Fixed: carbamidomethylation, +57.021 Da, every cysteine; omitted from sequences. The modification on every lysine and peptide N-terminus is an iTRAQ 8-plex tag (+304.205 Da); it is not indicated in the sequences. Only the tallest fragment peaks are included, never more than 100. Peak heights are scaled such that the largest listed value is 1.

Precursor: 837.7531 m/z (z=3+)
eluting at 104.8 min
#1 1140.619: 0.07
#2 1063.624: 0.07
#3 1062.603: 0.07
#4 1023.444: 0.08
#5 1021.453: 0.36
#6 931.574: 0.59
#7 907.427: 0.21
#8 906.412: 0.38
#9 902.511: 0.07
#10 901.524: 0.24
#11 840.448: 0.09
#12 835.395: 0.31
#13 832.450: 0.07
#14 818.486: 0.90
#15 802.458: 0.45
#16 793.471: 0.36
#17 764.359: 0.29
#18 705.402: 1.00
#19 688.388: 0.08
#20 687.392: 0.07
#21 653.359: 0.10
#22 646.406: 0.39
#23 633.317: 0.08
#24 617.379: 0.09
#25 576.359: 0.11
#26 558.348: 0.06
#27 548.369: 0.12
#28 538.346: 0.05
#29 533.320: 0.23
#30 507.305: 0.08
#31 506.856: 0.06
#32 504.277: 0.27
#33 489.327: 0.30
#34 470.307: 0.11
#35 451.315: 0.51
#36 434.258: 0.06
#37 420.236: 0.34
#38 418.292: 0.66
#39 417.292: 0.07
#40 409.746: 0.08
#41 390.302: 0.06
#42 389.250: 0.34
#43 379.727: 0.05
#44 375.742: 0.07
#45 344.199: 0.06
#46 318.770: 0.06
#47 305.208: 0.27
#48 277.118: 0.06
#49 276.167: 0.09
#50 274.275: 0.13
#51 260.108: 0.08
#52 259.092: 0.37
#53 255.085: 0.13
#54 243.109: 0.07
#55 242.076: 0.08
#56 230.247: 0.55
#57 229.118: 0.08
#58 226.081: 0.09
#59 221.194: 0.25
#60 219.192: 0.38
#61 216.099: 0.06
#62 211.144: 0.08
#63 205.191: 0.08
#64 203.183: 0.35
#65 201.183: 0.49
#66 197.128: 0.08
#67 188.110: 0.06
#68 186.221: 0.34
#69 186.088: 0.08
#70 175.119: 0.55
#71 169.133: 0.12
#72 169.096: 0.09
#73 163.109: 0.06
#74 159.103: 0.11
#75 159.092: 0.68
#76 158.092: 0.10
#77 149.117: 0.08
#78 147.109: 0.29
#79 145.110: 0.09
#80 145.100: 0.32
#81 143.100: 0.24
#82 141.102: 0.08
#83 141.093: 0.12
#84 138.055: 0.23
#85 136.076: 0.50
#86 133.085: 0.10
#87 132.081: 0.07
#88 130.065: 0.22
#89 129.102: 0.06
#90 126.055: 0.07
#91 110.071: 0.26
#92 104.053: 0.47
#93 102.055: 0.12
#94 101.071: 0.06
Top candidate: LASEILMQNWDAAMEDLTR - 0.99
Monoisotopic mass: 2510.2452 Da
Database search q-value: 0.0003
Neutral mass: 2510.237 Da
Annotated peaks:
immonium Q: 101.071
immonium E: 102.055
immonium M: 104.053
y1-NH3: 158.092
immonium W: 159.092
y1: 175.119
y2: 276.167
y3: 389.250
a1: 390.302
b1: 418.292
b2: 489.327
y4: 504.277
a3: 548.369
b3-H2O: 558.348
b3: 576.359
y5: 633.317
b4-H2O: 687.392
b4: 705.402
y6: 764.359
b5: 818.486
y7: 835.395
b6: 931.574
y9: 1021.453
b7: 1062.603

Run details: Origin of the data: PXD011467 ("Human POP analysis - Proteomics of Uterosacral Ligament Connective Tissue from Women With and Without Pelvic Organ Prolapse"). Organism: Homo sapiens. Protein digestion was performed with trypsin. Tandem mass spectra were obtained on Q Exactive.